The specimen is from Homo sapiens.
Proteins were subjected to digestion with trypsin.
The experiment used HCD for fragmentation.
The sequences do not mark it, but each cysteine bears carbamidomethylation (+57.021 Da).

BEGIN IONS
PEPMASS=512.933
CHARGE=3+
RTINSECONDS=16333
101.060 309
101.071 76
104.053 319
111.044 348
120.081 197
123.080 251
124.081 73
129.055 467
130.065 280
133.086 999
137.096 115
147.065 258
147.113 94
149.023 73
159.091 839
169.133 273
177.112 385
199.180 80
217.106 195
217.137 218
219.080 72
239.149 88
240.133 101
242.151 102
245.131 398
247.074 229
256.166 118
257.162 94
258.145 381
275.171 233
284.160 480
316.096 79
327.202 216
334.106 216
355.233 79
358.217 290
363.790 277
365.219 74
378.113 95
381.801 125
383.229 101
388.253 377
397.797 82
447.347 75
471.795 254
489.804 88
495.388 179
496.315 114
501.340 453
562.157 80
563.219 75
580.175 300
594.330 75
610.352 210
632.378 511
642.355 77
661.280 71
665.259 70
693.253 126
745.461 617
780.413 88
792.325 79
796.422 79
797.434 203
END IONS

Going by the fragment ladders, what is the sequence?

Precursor m/z 512.933, charge 3+, neutral mass 1535.777 Da.

Take water plus a proton (19.018) as the start and read the y series from the C-terminus:
y1 147.113: +128.095 = K
y2 275.171: +128.058 = Q
y3 388.253: +113.082 = L/I
y4 501.340: +113.087 = L/I
y5 632.378: +131.038 = M
y6 745.461: +113.083 = L/I
Remainder from the last y ion to MH+: 791.32 = a gap, not read here

From a start of one proton (1.007), the b ions read from the N-terminal end:
b2 247.074: +246.067 = a gap, perhaps D + M
b3 378.113: +131.039 = M
b5 580.175: +202.062 = a gap, perhaps A + M, or D + S
b6 693.253: +113.078 = L/I
b7 792.325: +99.072 = V

So far the sequence reads [246.067]M[202.062]LVLMLLQK, with masses in place of the unread parts. Read L as L or I.

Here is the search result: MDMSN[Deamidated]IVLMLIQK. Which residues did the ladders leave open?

246.067: MD, 246.067 by calculation
202.062: SN[Deamidated], 202.059 by calculation
Whole peptide: calculated 1535.776 Da, measured 1535.777.

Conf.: confident, 99%
Marked peaks: immonium Q at 101.071 | immonium M at 104.053 | y1 at 147.113 | a2 at 219.080 | b2 at 247.074 | y2-H2O at 257.162 | y2-NH3 at 258.145 | y2 at 275.171 | DMS-H2O internal at 316.096 | DMS internal at 334.106 | LIQ internal at 355.233 | LML internal at 358.217 | b3 at 378.113 | y3 at 388.253 | y4 at 501.340 | b5-H2O at 562.157 | b5 at 580.175 | y5 at 632.378 | a6 at 665.259 | b6 at 693.253 | y6 at 745.461 | b7 at 792.325